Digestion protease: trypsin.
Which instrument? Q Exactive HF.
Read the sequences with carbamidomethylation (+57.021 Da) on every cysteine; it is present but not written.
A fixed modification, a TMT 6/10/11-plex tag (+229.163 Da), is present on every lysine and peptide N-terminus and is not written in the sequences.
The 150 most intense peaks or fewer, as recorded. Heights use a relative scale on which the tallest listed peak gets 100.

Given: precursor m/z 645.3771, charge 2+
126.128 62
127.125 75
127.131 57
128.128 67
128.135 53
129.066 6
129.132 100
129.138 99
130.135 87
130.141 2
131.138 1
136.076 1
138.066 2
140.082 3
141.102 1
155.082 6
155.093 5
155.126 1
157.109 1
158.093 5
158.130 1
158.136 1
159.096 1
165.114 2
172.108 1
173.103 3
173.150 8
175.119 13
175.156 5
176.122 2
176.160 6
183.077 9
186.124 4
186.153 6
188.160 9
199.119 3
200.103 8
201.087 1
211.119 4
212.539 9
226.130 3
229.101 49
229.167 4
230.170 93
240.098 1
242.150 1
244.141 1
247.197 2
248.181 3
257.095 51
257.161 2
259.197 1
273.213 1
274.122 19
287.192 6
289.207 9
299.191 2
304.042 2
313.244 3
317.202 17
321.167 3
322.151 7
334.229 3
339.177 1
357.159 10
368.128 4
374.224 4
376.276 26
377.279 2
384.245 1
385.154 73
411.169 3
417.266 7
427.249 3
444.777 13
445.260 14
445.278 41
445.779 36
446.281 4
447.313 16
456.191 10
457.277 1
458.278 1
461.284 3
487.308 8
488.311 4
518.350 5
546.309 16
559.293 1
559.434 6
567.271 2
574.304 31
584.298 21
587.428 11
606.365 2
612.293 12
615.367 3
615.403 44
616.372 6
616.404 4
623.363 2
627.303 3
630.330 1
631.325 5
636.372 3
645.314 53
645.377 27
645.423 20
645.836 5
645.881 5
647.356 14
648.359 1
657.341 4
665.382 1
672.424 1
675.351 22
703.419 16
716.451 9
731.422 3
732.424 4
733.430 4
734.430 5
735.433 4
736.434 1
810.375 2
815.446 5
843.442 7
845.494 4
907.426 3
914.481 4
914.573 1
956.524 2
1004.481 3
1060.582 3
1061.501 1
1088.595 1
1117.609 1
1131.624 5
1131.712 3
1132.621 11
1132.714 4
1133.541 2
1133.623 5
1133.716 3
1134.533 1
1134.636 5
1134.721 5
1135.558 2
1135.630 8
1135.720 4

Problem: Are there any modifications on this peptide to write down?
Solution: No, there is none to report.

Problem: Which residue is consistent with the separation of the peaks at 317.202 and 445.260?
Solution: The interval measures 128.058 and matches glutamine (Q), residue mass 128.059.

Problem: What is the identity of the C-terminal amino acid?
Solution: K, that is, lysine.

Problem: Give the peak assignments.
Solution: y1 = 376.276 | y2 = 447.313 | y3 = 518.350 | y4 = 615.403 | y5 = 716.451 | y6 = 845.494 | b1 = 317.202 | b2 = 445.260 | b3 = 574.304 | b4 = 675.351 | b6 = 843.442 | b7 = 914.481 | y7-NH3 = 956.524 | b2-H2O = 427.249 | b4-H2O = 657.341 | a1 = 289.207 | a2 = 417.266 | a3 = 546.309 | a4 = 647.356 | a6 = 815.446 | parent-H2O++ = 636.372 | parent++ = 645.377 | intact tag = 230.170 | reporter = 126.128 | reporter = 127.125 | reporter = 127.131 | reporter = 128.128 | reporter = 128.135 | reporter = 129.132 | reporter = 129.138 | reporter = 130.135 | reporter = 130.141 | reporter = 131.138 | y1 13C = 377.279 | y4 13C = 616.404 | parent++ 13C = 645.881 | a4 13C = 648.359

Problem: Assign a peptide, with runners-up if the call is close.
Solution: SQETPAAK
Chance of being right: 99%